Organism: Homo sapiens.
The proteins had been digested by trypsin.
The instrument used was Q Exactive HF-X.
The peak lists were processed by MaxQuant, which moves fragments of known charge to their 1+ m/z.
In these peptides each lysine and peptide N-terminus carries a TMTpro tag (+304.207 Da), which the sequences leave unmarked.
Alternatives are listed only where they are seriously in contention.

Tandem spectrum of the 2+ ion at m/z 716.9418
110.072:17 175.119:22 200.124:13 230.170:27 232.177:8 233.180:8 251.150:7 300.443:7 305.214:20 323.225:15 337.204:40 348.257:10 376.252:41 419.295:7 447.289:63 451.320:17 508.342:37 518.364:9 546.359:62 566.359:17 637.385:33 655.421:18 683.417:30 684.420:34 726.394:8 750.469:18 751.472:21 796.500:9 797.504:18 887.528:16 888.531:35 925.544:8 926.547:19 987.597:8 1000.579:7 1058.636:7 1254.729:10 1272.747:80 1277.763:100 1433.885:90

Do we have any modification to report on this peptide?
None to report.

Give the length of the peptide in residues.
Peptide length = 8 residues.

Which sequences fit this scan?
AAVHLEGK
How sure: confident
Runners-up: none

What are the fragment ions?
110.072 immonium H, 305.214 tag ion, 348.257 a1+, 376.252 b1+, 419.295 a2+, 447.289 b2+, 451.320 y1+, 508.342 y2+, 518.364 a3+, 546.359 b3+, 637.385 y3+, 655.421 a4+, 683.417 b4+, 750.469 y4+, 796.500 b5+, 887.528 y5+, 925.544 b6+

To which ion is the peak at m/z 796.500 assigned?
The peak at m/z 796.500 is b5+: the first 5 residues (AAVHL), charge 1+.

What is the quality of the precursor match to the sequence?
The calculated m/z comes out at 716.9420, for an error of -0.3 ppm.

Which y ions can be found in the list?
y1, y2, y3, y4 and y5.

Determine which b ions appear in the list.
b1, b2, b3, b4, b5 and b6.